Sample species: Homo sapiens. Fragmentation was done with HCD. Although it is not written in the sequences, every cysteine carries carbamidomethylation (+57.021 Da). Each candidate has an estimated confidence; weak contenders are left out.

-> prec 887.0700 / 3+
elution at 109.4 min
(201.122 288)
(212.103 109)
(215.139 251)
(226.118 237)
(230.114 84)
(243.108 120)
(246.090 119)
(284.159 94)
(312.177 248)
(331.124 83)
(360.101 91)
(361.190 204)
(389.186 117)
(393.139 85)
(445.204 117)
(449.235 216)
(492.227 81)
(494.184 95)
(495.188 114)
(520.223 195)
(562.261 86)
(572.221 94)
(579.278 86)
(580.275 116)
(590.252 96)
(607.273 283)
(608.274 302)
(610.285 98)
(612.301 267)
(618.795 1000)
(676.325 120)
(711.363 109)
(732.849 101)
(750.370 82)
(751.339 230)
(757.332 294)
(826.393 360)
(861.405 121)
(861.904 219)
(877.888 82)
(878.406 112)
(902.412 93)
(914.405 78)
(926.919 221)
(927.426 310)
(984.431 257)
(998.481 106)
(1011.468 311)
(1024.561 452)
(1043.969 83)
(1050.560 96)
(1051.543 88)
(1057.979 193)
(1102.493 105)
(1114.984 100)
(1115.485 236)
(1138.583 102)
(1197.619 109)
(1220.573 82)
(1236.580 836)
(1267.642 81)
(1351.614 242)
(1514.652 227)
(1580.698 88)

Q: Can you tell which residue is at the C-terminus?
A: Arginine, i.e. R.

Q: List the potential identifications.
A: LSTQDFN(deam)MAADIDPQNADVYHHR (good)

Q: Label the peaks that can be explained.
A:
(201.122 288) b2
(212.103 109) internal TQ-H2O
(215.139 251) none
(226.118 237) internal PQ
(230.114 84) internal TQ
(243.108 120) internal QN
(246.090 119) none
(284.159 94) b3-H2O
(312.177 248) y2
(331.124 83) none
(360.101 91) none
(361.190 204) none
(389.186 117) none
(393.139 85) none
(445.204 117) none
(449.235 216) y3
(492.227 81) none
(494.184 95) none
(495.188 114) none
(520.223 195) none
(562.261 86) none
(572.221 94) none
(579.278 86) none
(580.275 116) none
(590.252 96) none
(607.273 283) none
(608.274 302) none
(610.285 98) y10-NH3^2
(612.301 267) y4
(618.795 1000) y10^2
(676.325 120) none
(711.363 109) y5
(732.849 101) y12^2
(750.370 82) none
(751.339 230) none
(757.332 294) none
(826.393 360) y6
(861.405 121) y15^2
(861.904 219) y15^2 M+1
(877.888 82) none
(878.406 112) none
(902.412 93) none
(914.405 78) none
(926.919 221) y16^2
(927.426 310) y16^2 M+1
(984.431 257) y17^2
(998.481 106) none
(1011.468 311) y8
(1024.561 452) none
(1043.969 83) none
(1050.560 96) none
(1051.543 88) none
(1057.979 193) y18^2
(1102.493 105) none
(1114.984 100) none
(1115.485 236) y19^2
(1138.583 102) none
(1197.619 109) none
(1220.573 82) none
(1236.580 836) y10
(1267.642 81) none
(1351.614 242) y11
(1514.652 227) none
(1580.698 88) none

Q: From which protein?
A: Mitochondrial import receptor subunit TOM70 (TOMM70, O94826), residues 385 to 407.